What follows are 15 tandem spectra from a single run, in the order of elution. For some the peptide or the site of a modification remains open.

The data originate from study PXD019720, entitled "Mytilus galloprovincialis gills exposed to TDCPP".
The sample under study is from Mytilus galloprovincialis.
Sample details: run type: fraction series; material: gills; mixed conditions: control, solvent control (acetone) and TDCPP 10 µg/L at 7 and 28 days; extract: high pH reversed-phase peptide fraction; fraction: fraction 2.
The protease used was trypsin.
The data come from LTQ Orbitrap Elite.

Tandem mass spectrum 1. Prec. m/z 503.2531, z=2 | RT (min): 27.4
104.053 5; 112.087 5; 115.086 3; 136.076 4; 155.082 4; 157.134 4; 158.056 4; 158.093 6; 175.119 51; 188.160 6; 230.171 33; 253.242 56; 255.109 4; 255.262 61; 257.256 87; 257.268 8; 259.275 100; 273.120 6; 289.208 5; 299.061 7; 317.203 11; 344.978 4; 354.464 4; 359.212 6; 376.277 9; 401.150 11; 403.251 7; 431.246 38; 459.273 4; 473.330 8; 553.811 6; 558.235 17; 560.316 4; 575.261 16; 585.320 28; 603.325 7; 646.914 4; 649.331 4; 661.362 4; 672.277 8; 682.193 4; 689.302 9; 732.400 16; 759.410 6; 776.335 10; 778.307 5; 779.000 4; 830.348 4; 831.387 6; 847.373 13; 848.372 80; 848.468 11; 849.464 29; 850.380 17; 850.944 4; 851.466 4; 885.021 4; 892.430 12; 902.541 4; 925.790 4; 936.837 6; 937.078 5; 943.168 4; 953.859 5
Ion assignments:
m/z 175.119: y1 +R
m/z 575.261: y5
m/z 689.302: y6 +N
m/z 317.203: b1 +(+229.16)-S
m/z 431.246: b2 +N
m/z 585.320: b4 +PG
m/z 831.387: b6 +MD
m/z 158.093: y1-NH3
m/z 273.120: y2-NH3
m/z 558.235: y5-NH3
m/z 672.277: y6-NH3
m/z 289.208: a1
m/z 403.251: a2
m/z 401.150: int(PGMD)
m/z 104.053: Imm-M
m/z 112.087: Imm-R-NH3
m/z 230.171: tag ion
Possible sequences: {"(+229.16)-SNPGMDR": "30%"}

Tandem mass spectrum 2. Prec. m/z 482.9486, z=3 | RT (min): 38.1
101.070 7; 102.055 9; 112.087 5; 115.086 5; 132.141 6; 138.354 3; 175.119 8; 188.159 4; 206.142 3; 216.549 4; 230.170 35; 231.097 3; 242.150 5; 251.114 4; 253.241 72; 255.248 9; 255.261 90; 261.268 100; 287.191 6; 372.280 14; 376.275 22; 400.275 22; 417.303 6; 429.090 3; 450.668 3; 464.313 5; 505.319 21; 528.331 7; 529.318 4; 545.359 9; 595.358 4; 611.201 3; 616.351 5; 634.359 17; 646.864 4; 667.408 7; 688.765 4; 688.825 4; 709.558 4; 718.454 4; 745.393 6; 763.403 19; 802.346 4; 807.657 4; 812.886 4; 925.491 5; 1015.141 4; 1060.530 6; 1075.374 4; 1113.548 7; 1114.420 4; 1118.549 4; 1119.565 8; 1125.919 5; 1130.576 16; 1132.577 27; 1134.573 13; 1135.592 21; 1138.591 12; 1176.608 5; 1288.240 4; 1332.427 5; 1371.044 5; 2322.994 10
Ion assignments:
m/z 376.275: y1 +K(+229.16)
m/z 505.319: y2 +E
m/z 634.359: y3 +E
m/z 763.403: y4 +E
m/z 287.191: b1 +(+229.16)-G
m/z 400.275: b2 +I
m/z 528.331: b3 +Q
m/z 616.351: y3-H2O
m/z 745.393: y4-H2O
m/z 667.408: b4-NH3
m/z 925.491: b6-NH3
m/z 372.280: a2
m/z 101.070: Imm-Q
m/z 102.055: Imm-E
m/z 112.087: Imm-R-NH3
m/z 230.170: tag ion
Possible sequences: {"(+229.16)-GIQREEEK(+229.16)": "98%"}
Modified residues: a TMT 6/10/11-plex tag on the N-terminus and a TMT 6/10/11-plex tag on K8
Theoretical neutral mass: 1445.8244 Da
Precursor error: -0.3 ppm
Taxon: Mytilus galloprovincialis

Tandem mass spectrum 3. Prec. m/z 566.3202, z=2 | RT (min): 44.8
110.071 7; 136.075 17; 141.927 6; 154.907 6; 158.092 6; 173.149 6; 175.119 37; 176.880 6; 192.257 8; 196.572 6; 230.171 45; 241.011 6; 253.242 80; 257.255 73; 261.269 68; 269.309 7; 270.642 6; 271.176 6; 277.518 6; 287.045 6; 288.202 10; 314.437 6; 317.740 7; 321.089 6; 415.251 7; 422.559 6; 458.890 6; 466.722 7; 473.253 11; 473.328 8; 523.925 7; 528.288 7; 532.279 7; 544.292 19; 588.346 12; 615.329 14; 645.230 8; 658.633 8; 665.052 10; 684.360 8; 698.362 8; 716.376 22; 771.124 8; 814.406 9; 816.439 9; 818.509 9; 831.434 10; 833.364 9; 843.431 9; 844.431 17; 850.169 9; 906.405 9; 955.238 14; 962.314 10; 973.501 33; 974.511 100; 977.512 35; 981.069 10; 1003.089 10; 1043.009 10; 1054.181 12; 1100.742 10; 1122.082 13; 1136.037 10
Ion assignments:
m/z 175.119: y1 +R
m/z 288.202: y2 +L
m/z 588.346: y5 +ATQ
m/z 831.434: y7 +NE
m/z 415.251: b2 +(+229.16)-AN
m/z 544.292: b3 +E
m/z 615.329: b4 +A
m/z 716.376: b5 +T
m/z 844.431: b6 +Q
m/z 158.092: y1-NH3
m/z 271.176: y2-NH3
m/z 814.406: y7-NH3
m/z 698.362: b5-H2O
m/z 816.439: a6
m/z 230.171: tag ion
Possible sequences: {"(+229.16)-ANEATQLR": "95%"}
Modified residues: a TMT 6/10/11-plex tag on the N-terminus
Theoretical neutral mass: 1130.6247 Da
Precursor error: +1.0 ppm

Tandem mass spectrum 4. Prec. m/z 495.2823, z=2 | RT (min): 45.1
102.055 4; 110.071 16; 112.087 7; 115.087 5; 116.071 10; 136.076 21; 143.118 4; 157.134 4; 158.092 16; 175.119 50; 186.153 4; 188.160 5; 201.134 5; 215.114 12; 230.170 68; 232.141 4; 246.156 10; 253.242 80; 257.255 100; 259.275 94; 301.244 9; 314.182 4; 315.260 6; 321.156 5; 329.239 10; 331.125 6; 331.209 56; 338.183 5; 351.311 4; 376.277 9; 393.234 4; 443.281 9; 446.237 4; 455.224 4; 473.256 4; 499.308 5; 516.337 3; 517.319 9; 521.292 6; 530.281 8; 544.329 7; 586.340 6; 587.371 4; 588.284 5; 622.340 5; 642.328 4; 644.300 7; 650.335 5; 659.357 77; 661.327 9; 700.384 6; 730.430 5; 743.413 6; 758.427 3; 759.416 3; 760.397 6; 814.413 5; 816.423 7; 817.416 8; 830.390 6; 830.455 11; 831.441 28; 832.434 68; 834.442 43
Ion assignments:
m/z 175.119: y1 +R
m/z 232.141: y2 +G
m/z 331.209: y3 +V
m/z 446.237: y4 +D
m/z 661.327: y6 +NT
m/z 329.239: b1 +(+229.16)-V
m/z 443.281: b2 +N
m/z 544.329: b3 +T
m/z 659.357: b4 +D
m/z 758.427: b5 +V
m/z 158.092: y1-NH3
m/z 215.114: y2-NH3
m/z 314.182: y3-NH3
m/z 644.300: y6-NH3
m/z 642.328: b4-NH3
m/z 301.244: a1
m/z 516.337: a3
m/z 730.430: a5
m/z 331.125: int(NTD)
m/z 112.087: Imm-R-NH3
m/z 230.170: tag ion
Possible sequences: {"(+229.16)-VNTDVGR": "90%"}
Modified residues: a TMT 6/10/11-plex tag on the N-terminus
Theoretical neutral mass: 988.5504 Da
Precursor error: -0.4 ppm
Taxon: Mytilus galloprovincialis

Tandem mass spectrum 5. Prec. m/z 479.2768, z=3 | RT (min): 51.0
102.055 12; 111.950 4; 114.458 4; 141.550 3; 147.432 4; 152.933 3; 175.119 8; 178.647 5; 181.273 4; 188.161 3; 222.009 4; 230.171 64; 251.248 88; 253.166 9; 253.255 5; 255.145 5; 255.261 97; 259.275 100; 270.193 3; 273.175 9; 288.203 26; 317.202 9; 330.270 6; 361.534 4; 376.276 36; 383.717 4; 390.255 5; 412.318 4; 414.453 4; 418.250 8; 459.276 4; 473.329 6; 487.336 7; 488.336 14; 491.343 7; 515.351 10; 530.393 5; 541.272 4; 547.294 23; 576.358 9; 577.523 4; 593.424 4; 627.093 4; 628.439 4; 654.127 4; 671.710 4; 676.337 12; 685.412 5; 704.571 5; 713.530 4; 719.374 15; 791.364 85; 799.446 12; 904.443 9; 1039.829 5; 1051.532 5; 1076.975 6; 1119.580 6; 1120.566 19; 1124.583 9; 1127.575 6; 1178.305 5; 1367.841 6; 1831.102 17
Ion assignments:
m/z 376.276: y1 +K(+229.16)
m/z 317.202: b1 +(+229.16)-S
m/z 418.250: b2 +T
m/z 547.294: b3 +E
m/z 676.337: b4 +E
m/z 791.364: b5 +D
m/z 904.443: b6 +L
m/z 515.351: y2-NH3
m/z 628.439: y3-NH3
m/z 390.255: a2
m/z 102.055: Imm-E
m/z 230.171: tag ion
Possible sequences: {"(+229.16)-STEEDLRK(+229.16)": "95%"}
Modified residues: a TMT 6/10/11-plex tag on the N-terminus and a TMT 6/10/11-plex tag on K8
Theoretical neutral mass: 1434.8084 Da
Precursor error: +0.1 ppm
Taxon: Mytilus galloprovincialis

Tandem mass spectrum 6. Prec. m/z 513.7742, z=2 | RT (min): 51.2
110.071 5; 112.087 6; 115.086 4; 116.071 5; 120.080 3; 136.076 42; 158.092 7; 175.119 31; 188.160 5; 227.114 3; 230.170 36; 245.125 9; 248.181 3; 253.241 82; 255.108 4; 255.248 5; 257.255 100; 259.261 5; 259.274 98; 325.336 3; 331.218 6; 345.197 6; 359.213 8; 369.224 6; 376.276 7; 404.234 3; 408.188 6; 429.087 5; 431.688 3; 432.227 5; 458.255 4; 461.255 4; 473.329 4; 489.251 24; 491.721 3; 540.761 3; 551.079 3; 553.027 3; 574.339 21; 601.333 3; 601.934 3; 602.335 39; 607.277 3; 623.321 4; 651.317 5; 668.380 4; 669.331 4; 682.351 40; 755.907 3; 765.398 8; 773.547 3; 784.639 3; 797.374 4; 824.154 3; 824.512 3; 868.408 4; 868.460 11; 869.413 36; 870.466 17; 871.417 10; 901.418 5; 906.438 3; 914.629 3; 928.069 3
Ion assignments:
m/z 175.119: y1 +R
m/z 682.351: y6
m/z 345.197: b1 +(+229.16)-D
m/z 432.227: b2 +S
m/z 489.251: b3 +G
m/z 602.335: b4 +L
m/z 765.398: b5 +Y
m/z 158.092: y1-NH3
m/z 245.125: y2-NH3
m/z 408.188: y3-NH3
m/z 404.234: a2
m/z 461.255: a3
m/z 574.339: a4
m/z 112.087: Imm-R-NH3
m/z 136.076: Imm-Y
m/z 230.170: tag ion
Possible sequences: {"(+229.16)-DSGLYSR": "75%"}

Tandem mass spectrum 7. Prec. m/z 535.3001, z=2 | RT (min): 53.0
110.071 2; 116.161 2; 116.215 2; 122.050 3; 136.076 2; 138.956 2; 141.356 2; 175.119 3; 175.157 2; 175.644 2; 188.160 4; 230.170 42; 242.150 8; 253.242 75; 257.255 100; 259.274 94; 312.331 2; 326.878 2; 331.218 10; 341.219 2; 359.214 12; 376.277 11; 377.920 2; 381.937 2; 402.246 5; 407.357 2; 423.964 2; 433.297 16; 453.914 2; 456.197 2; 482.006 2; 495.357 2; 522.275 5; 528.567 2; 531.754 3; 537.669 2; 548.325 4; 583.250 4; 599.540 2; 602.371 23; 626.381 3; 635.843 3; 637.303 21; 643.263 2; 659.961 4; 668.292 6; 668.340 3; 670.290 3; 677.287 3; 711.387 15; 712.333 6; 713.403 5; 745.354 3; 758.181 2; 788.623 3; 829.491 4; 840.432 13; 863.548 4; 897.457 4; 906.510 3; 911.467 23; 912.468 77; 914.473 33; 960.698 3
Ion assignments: none
Possible sequences: not identified

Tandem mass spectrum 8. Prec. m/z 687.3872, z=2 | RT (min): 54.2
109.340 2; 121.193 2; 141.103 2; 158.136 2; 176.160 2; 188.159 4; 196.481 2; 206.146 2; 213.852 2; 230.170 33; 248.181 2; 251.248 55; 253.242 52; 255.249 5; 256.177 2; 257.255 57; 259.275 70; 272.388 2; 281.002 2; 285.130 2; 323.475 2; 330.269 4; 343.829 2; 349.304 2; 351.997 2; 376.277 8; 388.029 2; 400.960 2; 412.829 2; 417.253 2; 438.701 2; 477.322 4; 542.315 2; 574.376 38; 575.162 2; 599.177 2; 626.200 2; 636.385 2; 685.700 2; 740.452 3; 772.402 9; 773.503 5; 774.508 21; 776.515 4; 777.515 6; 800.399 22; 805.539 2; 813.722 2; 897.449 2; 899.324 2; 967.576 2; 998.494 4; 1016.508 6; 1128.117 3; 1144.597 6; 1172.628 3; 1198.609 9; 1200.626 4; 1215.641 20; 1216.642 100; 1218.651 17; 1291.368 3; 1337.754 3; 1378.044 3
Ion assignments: none
Possible sequences: no confident match

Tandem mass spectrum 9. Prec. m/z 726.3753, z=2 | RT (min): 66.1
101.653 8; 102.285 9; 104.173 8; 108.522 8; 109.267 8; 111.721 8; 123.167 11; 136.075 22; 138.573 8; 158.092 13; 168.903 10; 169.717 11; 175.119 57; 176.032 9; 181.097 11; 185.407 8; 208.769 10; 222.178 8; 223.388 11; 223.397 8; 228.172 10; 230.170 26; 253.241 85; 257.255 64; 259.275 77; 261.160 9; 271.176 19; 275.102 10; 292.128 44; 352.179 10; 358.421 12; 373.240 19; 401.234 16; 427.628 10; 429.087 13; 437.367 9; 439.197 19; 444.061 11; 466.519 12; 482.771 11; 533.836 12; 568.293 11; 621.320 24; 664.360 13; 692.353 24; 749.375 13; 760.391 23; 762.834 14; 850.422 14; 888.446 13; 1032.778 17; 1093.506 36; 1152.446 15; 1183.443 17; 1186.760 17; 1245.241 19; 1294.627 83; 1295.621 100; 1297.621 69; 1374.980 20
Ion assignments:
m/z 175.119: y1 +R
m/z 760.391: y7
m/z 888.446: y9 +GA
m/z 401.234: b2 +(+229.16)-GN
m/z 621.320: b4 +YG
m/z 692.353: b5 +A
m/z 749.375: b6 +G
m/z 1093.506: b9 +ETN
m/z 158.092: y1-NH3
m/z 271.176: y2-NH3
m/z 373.240: a2
m/z 664.360: a5
m/z 292.128: int(YGA)
m/z 136.075: Imm-Y
m/z 230.170: tag ion
Possible sequences: {"(+229.16)-GNYGAGETNALR": "90%"}
Modified residues: a TMT 6/10/11-plex tag on the N-terminus
Theoretical neutral mass: 1450.7367 Da
Precursor error: -0.5 ppm
Taxon: Mytilus galloprovincialis

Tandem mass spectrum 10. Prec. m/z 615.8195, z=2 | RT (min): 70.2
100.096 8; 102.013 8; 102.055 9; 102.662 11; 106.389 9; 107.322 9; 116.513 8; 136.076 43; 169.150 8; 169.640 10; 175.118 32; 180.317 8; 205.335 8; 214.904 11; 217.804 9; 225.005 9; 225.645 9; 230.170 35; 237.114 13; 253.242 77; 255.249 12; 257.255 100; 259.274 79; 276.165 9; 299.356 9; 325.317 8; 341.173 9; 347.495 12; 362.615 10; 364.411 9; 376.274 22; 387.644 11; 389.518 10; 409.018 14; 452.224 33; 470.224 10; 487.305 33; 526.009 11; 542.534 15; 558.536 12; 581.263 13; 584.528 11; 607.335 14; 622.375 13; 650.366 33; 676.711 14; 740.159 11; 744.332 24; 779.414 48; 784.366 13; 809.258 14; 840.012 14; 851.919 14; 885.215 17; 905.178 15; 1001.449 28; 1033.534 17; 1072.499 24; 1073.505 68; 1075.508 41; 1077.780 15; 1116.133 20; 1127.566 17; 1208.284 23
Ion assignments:
m/z 175.118: y1 +R
m/z 452.224: y3 +YN
m/z 581.263: y4 +E
m/z 744.332: y5 +Y
m/z 487.305: b3 +(+229.16)-SGI
m/z 650.366: b4 +Y
m/z 779.414: b5 +E
m/z 622.375: a4
m/z 102.055: Imm-E
m/z 136.076: Imm-Y
m/z 230.170: tag ion
Possible sequences: {"(+229.16)-SGIYEYNR": "35%"}

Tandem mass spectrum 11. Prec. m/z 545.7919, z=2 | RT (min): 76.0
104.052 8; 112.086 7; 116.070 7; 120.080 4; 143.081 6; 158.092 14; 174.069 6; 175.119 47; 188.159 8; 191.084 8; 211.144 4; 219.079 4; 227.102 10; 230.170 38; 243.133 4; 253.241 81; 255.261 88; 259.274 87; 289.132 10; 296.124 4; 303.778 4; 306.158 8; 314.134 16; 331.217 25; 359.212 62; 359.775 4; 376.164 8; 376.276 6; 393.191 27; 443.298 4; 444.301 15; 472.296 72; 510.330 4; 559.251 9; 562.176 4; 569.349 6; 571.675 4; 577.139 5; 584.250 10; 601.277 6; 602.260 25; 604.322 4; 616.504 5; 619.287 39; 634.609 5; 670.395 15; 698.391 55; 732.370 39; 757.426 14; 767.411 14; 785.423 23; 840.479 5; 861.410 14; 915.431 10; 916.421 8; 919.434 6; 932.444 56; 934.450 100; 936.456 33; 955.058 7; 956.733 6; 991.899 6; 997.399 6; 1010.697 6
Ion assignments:
m/z 175.119: y1 +R
m/z 306.158: y2 +M
m/z 393.191: y3 +S
m/z 619.287: y5 +PE
m/z 732.370: y6 +L
m/z 359.212: b1 +(+229.16)-E
m/z 472.296: b2 +L
m/z 569.349: b3 +P
m/z 698.391: b4 +E
m/z 785.423: b5 +S
m/z 158.092: y1-NH3
m/z 289.132: y2-NH3
m/z 376.164: y3-NH3
m/z 601.277: y5-H2O
m/z 602.260: y5-NH3
m/z 767.411: b5-H2O
m/z 331.217: a1
m/z 444.301: a2
m/z 670.395: a4
m/z 757.426: a5
m/z 191.084: int(SM-CO)
m/z 211.144: int(LP)
m/z 219.079: int(SM)
m/z 227.102: int(PE)
m/z 296.124: int(PES-H2O)
m/z 314.134: int(PES)
m/z 104.052: Imm-M
m/z 112.086: Imm-R-NH3
m/z 230.170: tag ion
Possible sequences: {"(+229.16)-ELPESMR": "90%"}
Modified residues: a TMT 6/10/11-plex tag on the N-terminus
Theoretical neutral mass: 1089.5691 Da
Precursor error: +0.1 ppm
Taxon: Mytilus galloprovincialis

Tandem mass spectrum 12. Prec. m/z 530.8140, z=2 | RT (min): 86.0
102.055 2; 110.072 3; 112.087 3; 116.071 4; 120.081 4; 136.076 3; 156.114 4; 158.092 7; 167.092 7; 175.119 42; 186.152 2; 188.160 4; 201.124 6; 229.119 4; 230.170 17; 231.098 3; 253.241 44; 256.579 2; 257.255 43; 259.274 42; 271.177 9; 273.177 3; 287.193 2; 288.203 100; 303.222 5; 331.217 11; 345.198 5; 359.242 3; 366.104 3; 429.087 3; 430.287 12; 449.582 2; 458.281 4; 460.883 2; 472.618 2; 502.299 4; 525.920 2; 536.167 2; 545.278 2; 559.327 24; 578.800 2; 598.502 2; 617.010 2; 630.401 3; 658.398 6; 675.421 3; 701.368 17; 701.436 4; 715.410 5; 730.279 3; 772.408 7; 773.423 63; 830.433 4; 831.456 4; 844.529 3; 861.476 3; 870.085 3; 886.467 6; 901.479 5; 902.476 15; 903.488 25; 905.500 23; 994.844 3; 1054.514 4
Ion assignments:
m/z 175.119: y1 +R
m/z 288.203: y2 +I
m/z 502.299: y4 +VD
m/z 331.217: b1 +(+229.16)-T
m/z 430.287: b2 +V
m/z 559.327: b3 +E
m/z 658.398: b4 +V
m/z 773.423: b5 +D
m/z 158.092: y1-NH3
m/z 271.177: y2-NH3
m/z 303.222: a1
m/z 630.401: a4
m/z 201.124: int(VE-CO)
m/z 229.119: int(VE)
m/z 102.055: Imm-E
m/z 112.087: Imm-R-NH3
m/z 230.170: tag ion
Possible sequences: {"(+229.16)-TVEVDIR": "75%"}

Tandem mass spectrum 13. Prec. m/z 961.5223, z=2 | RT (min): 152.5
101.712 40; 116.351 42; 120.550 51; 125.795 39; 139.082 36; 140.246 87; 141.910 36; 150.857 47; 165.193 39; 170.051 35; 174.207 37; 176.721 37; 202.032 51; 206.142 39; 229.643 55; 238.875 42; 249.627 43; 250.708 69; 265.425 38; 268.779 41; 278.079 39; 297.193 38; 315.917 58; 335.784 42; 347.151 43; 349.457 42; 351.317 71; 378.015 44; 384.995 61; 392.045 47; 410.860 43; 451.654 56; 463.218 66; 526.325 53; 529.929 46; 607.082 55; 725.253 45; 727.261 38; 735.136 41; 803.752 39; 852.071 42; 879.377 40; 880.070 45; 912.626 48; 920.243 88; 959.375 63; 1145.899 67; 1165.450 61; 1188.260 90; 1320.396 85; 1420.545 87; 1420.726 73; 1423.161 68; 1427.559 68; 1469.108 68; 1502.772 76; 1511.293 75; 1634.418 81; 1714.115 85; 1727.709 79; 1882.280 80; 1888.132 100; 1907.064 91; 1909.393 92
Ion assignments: none
Possible sequences: no reliable match

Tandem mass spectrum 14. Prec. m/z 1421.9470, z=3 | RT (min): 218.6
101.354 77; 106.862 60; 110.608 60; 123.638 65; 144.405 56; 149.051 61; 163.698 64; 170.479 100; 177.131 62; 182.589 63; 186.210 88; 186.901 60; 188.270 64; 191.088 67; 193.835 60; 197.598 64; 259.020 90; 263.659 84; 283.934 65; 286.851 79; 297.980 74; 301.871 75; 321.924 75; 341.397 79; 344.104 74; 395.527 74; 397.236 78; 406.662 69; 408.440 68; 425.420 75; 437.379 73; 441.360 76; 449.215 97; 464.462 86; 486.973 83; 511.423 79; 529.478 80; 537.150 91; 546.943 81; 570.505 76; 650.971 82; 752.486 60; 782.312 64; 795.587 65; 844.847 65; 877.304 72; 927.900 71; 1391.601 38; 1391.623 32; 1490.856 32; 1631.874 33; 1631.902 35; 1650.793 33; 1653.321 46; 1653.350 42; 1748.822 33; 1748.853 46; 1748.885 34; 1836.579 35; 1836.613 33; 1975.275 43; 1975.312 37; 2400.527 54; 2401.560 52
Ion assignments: none
Possible sequences: no reliable match

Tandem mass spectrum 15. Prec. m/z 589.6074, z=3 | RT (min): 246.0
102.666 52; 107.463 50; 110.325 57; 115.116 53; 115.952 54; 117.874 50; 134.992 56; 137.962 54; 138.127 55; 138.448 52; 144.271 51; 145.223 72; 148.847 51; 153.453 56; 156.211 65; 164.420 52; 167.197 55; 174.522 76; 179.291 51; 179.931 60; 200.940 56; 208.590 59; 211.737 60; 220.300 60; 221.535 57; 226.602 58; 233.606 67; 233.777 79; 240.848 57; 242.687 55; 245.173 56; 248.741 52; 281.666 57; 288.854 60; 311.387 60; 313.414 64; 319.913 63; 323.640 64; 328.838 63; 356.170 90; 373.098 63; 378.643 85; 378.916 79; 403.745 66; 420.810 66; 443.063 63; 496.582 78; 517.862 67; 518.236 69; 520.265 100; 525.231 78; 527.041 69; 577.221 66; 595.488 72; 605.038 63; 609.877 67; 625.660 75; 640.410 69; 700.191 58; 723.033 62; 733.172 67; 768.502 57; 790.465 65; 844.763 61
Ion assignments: none
Possible sequences: no peptide assigned